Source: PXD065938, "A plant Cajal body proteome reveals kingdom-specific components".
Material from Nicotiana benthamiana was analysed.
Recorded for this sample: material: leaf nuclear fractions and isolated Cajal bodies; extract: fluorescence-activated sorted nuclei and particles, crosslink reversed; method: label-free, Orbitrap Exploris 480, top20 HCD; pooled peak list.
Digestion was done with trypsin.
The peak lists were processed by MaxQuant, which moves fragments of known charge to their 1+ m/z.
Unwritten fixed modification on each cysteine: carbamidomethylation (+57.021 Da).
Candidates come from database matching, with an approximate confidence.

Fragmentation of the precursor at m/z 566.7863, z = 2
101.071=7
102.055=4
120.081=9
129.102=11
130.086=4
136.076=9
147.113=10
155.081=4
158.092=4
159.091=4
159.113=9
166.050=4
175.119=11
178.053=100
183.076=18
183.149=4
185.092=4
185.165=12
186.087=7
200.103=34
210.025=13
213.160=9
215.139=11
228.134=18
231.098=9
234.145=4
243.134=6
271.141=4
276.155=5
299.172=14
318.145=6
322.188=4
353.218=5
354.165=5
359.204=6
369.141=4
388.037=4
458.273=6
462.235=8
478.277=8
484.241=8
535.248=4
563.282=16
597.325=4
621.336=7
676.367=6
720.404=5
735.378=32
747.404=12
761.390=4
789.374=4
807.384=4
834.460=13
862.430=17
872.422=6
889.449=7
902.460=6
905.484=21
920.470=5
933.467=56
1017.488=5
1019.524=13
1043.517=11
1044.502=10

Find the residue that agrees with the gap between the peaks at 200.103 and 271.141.
The gap comes to 71.038. The residue that fits is alanine (A), residue mass 71.037.

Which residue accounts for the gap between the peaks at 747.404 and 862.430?
The spacing comes out at 115.026. That corresponds to aspartate (D), residue mass 115.027.

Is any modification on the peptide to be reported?
Negative.

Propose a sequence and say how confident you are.
AQADAITWEK 99%

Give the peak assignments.
933.467: y8 | 200.103: b2 | 183.076: b2-NH3 | 862.430: y7 | 563.282: y4 | 747.404: y6 | 1043.517: y9-H2O | 129.102: y1-H2O | 1044.502: y9-NH3 | 147.113: y1 | 462.235: y3 | 101.071: Imm-Q | 676.367: y5 | 276.155: y2 | 102.055: Imm-E | 271.141: b3 | 130.086: y1-NH3 | 159.091: Imm-W | 369.141: b4-NH3

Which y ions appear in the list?
y1, y2, y3, y4, y5, y6, y7 and y8.

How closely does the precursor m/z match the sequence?
The mass error is +1.8 ppm, as the calculated m/z is 566.7853.